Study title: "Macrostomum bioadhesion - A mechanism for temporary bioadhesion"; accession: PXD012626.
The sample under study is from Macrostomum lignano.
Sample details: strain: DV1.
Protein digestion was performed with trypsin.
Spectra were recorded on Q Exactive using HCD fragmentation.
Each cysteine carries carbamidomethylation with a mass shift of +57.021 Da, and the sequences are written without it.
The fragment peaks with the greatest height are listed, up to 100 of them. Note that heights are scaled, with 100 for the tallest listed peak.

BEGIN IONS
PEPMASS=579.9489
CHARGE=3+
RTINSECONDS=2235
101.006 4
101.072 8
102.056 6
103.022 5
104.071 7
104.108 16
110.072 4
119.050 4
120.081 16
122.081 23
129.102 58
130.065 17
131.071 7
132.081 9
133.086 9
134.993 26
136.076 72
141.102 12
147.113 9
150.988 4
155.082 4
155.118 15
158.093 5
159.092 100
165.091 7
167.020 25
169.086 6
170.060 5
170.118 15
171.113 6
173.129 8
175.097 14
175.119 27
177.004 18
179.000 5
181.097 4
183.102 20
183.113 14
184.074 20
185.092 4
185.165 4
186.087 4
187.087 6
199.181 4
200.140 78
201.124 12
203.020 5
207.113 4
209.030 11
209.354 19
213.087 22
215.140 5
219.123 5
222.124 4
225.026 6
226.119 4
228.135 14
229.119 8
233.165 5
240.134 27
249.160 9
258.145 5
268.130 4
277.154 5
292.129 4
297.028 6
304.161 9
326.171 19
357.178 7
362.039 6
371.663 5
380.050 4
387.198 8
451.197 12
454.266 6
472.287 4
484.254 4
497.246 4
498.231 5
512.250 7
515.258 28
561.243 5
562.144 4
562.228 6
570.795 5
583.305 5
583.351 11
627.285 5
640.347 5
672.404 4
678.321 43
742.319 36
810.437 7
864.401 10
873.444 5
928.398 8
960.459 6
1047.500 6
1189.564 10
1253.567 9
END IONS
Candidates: {"NIEKPDLWYQM(ox)ER": 0.99}
Elemental formula: C77H116N20O24S; Mass error: +3.3 ppm; Matched intensity: 45%
What each peak is: 101.072 = imm. Q, 102.056 = imm. E, 136.076 = imm. Y, 158.093 = y1-NH3, 159.092 = imm. W, 175.119 = y1, 200.140 = a2, 228.135 = b2, 304.161 = y2, 326.171 = PDL internal, 357.178 = b3, 371.663 = y5 2+, 387.198 = y3-CH4SO, 451.197 = y3, 454.266 = KPDL internal, 512.250 = PDLW internal, 515.258 = y4-CH4SO, 561.243 = y4-H2O, 562.228 = y4-NH3, 627.285 = y9 2+, 678.321 = y5-CH4SO, 742.319 = y5, 810.437 = b7, 864.401 = y6-CH4SO, 928.398 = y6, 1189.564 = y9-CH4SO, 1253.567 = y9